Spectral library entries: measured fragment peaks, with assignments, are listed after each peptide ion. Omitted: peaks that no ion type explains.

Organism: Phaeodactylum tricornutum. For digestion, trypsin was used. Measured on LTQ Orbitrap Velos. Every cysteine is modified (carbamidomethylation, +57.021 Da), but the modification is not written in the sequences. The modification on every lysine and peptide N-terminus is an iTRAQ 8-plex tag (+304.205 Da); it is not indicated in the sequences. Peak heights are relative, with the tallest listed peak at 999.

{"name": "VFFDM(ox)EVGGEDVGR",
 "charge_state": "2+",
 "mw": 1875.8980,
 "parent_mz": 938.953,
 "productMz": [331.209, 404.277, 1000.468, 1409.632, 175.119, 788.389, 689.320, 376.282, 1262.566, 551.346, 1115.493, 446.236, 232.141, 523.352, 215.114, 813.444, 359.120, 917.432, 157.097, 899.420, 158.092, 670.416, 410.172, 632.301, 698.415, 429.208, 314.182, 1025.519, 112.087, 672.294, 302.097, 575.285, 244.094, 102.054, 129.114, 896.485, 401.169],
 "relInt": [999, 839, 557, 362, 305, 242, 235, 195, 182, 174, 165, 140, 133, 115, 113, 113, 106, 101, 95, 94, 89, 70, 68, 66, 63, 61, 58, 58, 52, 42, 37, 36, 29, 28, 28, 27, 24],
 "annotation": ["y3", "b1", "y10-CH4SO", "y13-CH4SO", "y1", "y8", "y7", "a1", "y12-CH4SO", "b2", "y11-CH4SO", "y4", "y2", "a2", "y2-NH3", "b4", "int. GGED", "y9", "int. VG", "y9-H2O", "y1-NH3", "a3", "int. FFD", "y6", "b3", "y4-NH3", "y3-NH3", "b6-CH4SO", "immonium R-NH3", "y7-NH3", "int. GED", "y5", "int. GGE", "immonium E", "immonium R", "b5-CH4SO", "int. GEDV"]}
Posterior probability: 99%

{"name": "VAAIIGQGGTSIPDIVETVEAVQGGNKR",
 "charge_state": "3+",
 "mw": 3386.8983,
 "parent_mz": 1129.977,
 "productMz": [659.435, 772.519, 546.351, 404.276, 1008.551, 1372.801, 1308.689, 475.314, 1262.703, 957.597, 963.561, 1133.659, 835.503, 1492.813, 326.171, 1062.626, 1259.719, 1124.295, 1365.239, 1462.823, 1354.799, 1591.869, 1361.773, 829.544, 1241.703, 1216.153, 902.505, 554.279, 1690.935, 1172.681, 1123.958, 425.240, 213.087, 1014.614, 631.437, 1584.900, 681.385, 1187.656, 1071.631, 1108.621, 175.118, 1421.795, 376.280, 1457.303, 796.442, 418.260, 845.978, 731.906, 655.331, 946.530, 1116.632, 778.478, 567.836, 567.335, 1344.817, 1804.023, 631.859],
 "relInt": [999, 809, 753, 685, 682, 567, 443, 418, 373, 336, 325, 325, 310, 308, 305, 301, 293, 292, 287, 279, 269, 230, 218, 212, 200, 187, 153, 151, 140, 127, 127, 122, 118, 113, 106, 95, 93, 92, 91, 87, 84, 82, 82, 79, 78, 78, 67, 65, 64, 62, 61, 59, 57, 57, 56, 55, 53],
 "annotation": ["b4", "b5", "b3", "b1", "y16²⁺", "b12", "y23²⁺", "b2", "y9", "b7", "y6", "y8", "y5", "y27²⁺", "int. IPD", "y7", "b11", "parent-NH3³⁺", "y24²⁺", "y11", "b12-H2O", "y12", "y10", "b6", "b11-H2O", "y21²⁺", "y14²⁺", "int. PDIVE", "y13", "b10", "parent-H2O³⁺", "int. PDIV", "int. PD", "b8", "a4", "b14", "y10²⁺", "y20²⁺", "b9", "y18²⁺", "y1", "y25²⁺", "a1", "y26²⁺", "y12²⁺", "y5²⁺", "y13²⁺", "y11²⁺", "int. PDIVET", "y6-NH3", "y8-NH3", "y4", "y8²⁺ iso1", "y8²⁺", "a12", "y14", "y9²⁺"]}
Posterior probability: 99%

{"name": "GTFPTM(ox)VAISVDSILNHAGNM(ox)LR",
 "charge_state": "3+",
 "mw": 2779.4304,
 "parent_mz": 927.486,
 "productMz": [610.347, 906.149, 955.486, 1125.586, 1041.525, 977.524, 1478.771, 175.119, 814.398, 1292.673, 677.338, 1054.547, 1356.663, 1542.755, 864.438, 606.300, 790.437, 613.341, 808.442, 1177.642, 1238.659, 1455.721, 542.301, 891.483, 621.325, 582.350, 1241.632, 407.703, 1174.669, 464.722, 750.399, 110.071, 362.231, 1591.844, 463.277, 592.329, 302.135, 990.549, 771.890, 516.249, 1655.874, 346.143, 375.705, 1325.689, 288.202, 521.265, 1339.654, 1307.701, 1159.601, 445.213],
 "relInt": [999, 706, 692, 484, 463, 455, 447, 427, 424, 417, 399, 394, 387, 339, 309, 294, 250, 249, 236, 229, 225, 201, 188, 184, 176, 171, 169, 166, 147, 144, 144, 140, 135, 125, 118, 116, 112, 111, 109, 104, 102, 102, 102, 100, 100, 96, 96, 86, 81, 79],
 "annotation": ["b3", "parent-CH4SO³⁺", "b6", "b8", "y9", "y9-CH4SO", "y14-CH4SO", "y1", "y7", "y12-CH4SO", "y6", "b7", "y12", "y14", "y8-CH4SO", "y5", "b5-H2O", "y6-CH4SO", "b5", "y11-CH4SO", "b9", "y13", "y5-CH4SO", "b6-CH4SO", "y11²⁺", "a3", "y11", "y7²⁺", "b9-CH4SO", "y8²⁺", "y7-CH4SO", "immonium H", "b1", "y15-CH4SO", "b2", "b3-H2O", "int. SVD", "b7-CH4SO", "y14²⁺", "int. PTM(ox)VA", "y15", "int. PTM(ox)", "y7-CH4SO²⁺", "b10", "y2", "y9²⁺", "y12-NH3", "b10-H2O", "y21²⁺", "int. PTM(ox)V"]}
Posterior probability: 99%

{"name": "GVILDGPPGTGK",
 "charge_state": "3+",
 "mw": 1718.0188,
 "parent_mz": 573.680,
 "productMz": [859.517, 451.314, 430.759, 763.459, 508.335, 802.490, 305.210, 666.415, 461.298, 745.446, 459.265, 421.754, 609.384, 860.508, 450.273, 621.340, 687.458],
 "relInt": [999, 826, 816, 766, 342, 253, 238, 191, 186, 157, 147, 142, 132, 122, 100, 95, 82],
 "annotation": ["b6", "y1", "y6²⁺", "y5", "y2", "b5", "tag ion", "y4", "b2", "y5-H2O", "y7²⁺", "y6-H2O²⁺", "y3", "y6", "y7-H2O²⁺", "y10-NH3²⁺", "b4"]}
Posterior probability: 99%